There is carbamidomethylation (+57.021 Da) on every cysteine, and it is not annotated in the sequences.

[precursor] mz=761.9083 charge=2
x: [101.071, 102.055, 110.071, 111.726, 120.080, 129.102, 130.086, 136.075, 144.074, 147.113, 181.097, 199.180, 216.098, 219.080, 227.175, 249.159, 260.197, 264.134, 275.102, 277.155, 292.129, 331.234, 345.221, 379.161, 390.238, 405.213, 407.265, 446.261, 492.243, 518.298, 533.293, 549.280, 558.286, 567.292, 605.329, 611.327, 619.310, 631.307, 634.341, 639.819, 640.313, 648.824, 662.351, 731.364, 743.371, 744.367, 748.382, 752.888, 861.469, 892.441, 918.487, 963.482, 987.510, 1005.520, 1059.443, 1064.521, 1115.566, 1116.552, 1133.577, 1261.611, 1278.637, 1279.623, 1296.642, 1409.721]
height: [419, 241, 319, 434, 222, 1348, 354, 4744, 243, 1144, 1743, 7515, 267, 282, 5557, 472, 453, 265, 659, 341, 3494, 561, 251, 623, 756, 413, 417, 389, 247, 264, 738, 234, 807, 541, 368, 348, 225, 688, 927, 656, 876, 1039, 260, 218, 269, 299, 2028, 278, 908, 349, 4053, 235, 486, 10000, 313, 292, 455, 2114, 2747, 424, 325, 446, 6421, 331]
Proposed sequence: IIYQSGLNTSDALK
Posterior probability: 99%
Formula: C67H111N17O23; Calculated mass: 1521.8039 Da; Error: -1.2 ppm; Matched intensity: 88%; Bond coverage: 13 of 13; Residues whose order the peaks leave open: none
Labelled peaks:
147.113  y1+
260.197  y2+
331.234  y3+
446.261  y4+
533.293  y5+
634.341  y6+
748.382  y7+
861.469  y8+
918.487  y9+
1005.520  y10+
1133.577  y11+
567.292  y11++
1296.642  y12+
648.824  y12++
1409.721  y13+
227.175  b2+
390.238  b3+
518.298  b4+
605.329  b5+
662.351  b6+
129.102  y1-H2O+
130.086  y1-NH3+
731.364  y7-NH3+
987.510  y10-H2O+
1115.566  y11-H2O+
1116.552  y11-NH3+
558.286  y11-H2O++
1278.637  y12-H2O+
1279.623  y12-NH3+
639.819  y12-H2O++
640.313  y12-NH3++
199.180  a2+
216.098  internal QS
249.159  internal IY-CO
264.134  internal YQ-CO
277.155  internal IY
292.129  internal YQ
379.161  internal YQS
405.213  internal IYQ
492.243  internal IYQS
101.071  imm(Q)
136.075  imm(Y)

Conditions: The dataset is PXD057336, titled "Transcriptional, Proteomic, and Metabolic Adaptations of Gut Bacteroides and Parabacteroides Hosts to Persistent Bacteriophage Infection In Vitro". Proteins were subjected to digestion with trypsin. Acquired on Orbitrap Exploris 480 with HCD.